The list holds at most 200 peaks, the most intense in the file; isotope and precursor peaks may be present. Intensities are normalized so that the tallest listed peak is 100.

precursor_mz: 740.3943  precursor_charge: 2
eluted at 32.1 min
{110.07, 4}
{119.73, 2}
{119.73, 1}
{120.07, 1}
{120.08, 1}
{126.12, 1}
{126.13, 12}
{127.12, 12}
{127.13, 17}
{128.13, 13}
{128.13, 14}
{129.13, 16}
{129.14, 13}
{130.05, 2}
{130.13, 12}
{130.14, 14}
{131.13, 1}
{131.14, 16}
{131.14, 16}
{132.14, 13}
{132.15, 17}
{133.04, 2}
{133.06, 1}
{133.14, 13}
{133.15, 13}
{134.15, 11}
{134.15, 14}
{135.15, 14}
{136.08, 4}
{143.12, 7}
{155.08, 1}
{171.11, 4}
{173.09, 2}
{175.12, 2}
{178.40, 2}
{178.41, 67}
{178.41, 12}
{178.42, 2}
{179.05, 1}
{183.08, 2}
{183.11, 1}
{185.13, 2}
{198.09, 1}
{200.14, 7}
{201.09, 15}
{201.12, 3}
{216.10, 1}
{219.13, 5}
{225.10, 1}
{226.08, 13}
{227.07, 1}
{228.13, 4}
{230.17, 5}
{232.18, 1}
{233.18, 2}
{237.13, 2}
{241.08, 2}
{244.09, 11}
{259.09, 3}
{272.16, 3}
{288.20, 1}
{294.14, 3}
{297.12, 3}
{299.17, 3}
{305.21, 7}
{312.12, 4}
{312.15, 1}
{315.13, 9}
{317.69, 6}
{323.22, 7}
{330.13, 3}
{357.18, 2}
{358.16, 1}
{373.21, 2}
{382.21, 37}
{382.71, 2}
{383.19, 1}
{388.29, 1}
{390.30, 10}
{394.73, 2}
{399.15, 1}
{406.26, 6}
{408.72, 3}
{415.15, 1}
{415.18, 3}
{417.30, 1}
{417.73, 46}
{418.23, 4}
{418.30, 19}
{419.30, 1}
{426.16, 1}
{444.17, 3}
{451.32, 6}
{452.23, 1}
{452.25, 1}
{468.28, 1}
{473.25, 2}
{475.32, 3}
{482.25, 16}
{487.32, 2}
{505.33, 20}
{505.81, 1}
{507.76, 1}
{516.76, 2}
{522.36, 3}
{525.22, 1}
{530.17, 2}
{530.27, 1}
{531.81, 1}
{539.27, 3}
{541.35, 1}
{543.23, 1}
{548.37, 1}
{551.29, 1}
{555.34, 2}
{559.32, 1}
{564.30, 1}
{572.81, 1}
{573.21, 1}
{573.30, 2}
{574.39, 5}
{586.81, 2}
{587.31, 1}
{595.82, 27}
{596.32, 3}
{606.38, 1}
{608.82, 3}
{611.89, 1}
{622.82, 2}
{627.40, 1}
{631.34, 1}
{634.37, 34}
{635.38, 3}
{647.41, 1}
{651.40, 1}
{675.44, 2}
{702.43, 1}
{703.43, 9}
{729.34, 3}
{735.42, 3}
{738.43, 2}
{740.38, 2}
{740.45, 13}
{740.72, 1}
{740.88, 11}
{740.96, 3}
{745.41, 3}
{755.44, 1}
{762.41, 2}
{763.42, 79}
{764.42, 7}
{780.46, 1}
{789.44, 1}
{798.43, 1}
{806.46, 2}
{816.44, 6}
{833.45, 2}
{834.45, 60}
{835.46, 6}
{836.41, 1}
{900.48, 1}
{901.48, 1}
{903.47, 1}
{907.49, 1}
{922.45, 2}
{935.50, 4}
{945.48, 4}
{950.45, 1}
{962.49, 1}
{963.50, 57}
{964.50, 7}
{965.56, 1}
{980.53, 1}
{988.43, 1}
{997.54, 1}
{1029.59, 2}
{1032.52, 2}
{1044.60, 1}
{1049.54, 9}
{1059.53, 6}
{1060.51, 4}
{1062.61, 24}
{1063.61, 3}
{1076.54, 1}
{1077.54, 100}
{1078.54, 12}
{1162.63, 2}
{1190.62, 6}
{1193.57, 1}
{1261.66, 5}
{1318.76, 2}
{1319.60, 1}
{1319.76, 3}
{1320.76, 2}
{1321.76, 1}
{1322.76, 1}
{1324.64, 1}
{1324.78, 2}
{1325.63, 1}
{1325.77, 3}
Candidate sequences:
1. (+304.21)-TVEEAENIAVT 99%
PTMs: a TMTpro tag on the N-terminus
Share of listed intensity explained: 62%
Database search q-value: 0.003
From protein: Gamma-synuclein (SNCG, O76070)
Neutral mass: 1478.774 Da
Termini: one end was not made by the enzyme
Ions assigned: y1 +T 120.07; y2 +V 219.13; b1 +(+304.21)-T 406.26; b2 +V 505.33; b3 +E 634.37; b4 +E 763.42; b5 +A 834.45; b6 +E 963.50; b7 +N 1077.54; b8 +I 1190.62; b9 +A 1261.66; y2-H2O 201.12; y3-H2O 272.16; b2-H2O 487.32; b4-H2O 745.41; b5-H2O 816.44; b6-H2O 945.48; b7-H2O 1059.53; b7-NH3 1060.51; a3 606.38; a4 735.42; a5 806.46; a6 935.50; a7 1049.54; a8 1162.63; internal AV-CO 143.12; internal AV 171.11; internal EA-CO 173.09; internal EA-H2O 183.08; internal IA 185.13; internal NI-CO 200.14; internal EA 201.09; internal EN-CO 216.10; internal EN-H2O 226.08; internal NI 228.13; internal EE-H2O 241.08; internal EN 244.09; internal EE 259.09; internal AEN-H2O 297.12; internal NIA 299.17; internal EEA-H2O 312.12; internal AEN 315.13; internal EEA 330.13; internal ENI 357.18; internal VEE 358.16; internal EAEN 444.17; intact tag 305.21; tag reporter 126.12; tag reporter 126.13; tag reporter 127.12; tag reporter 127.13; tag reporter 128.13; tag reporter 128.13; tag reporter 129.13; tag reporter 129.14; tag reporter 130.13; tag reporter 130.14; tag reporter 131.13; tag reporter 131.14; tag reporter 131.14; tag reporter 132.14; tag reporter 132.15; tag reporter 133.14; tag reporter 133.15; tag reporter 134.15; tag reporter 134.15; tag reporter 135.15; b3 isotope 635.38; b4 isotope 764.42; b5 isotope 835.46; b6 isotope 964.50; b7 isotope 1078.54

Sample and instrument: The sample derives from Homo sapiens. Sample conditions: strain: HCT116; material: cell lysate; extract: soluble fraction after 48-58 °C heat gradient; multiplexed treatments: water control, O-acetyl-ADP-ribose, ADP-ribose, nicotinamide, NAD, AMP (1 mM each). Protease used: trypsin. Peptides were fragmented with HCD and the spectra were recorded on Orbitrap Fusion Lumos.